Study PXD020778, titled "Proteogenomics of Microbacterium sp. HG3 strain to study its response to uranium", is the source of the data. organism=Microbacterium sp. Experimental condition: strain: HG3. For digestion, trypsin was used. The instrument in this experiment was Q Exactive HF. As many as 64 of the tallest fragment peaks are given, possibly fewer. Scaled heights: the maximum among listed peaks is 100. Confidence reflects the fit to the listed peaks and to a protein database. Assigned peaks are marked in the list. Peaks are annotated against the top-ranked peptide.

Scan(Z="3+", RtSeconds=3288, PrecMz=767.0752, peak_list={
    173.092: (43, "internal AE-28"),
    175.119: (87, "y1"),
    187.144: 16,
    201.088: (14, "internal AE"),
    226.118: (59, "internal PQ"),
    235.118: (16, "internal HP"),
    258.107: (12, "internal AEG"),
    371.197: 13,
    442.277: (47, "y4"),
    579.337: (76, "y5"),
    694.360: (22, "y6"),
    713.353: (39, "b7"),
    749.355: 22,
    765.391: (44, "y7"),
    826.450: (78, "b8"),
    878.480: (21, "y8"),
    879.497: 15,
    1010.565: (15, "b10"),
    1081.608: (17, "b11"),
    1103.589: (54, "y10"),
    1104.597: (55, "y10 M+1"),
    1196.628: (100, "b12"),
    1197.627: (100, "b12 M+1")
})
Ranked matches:
1) AREVAEGILAADPQLADHPGLR (prob. 99%)
Mods: none | Chemical formula: C99H163N31O32 | Share of listed intensity explained: 93% | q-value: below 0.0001 | Measured neutral mass: 2298.204 Da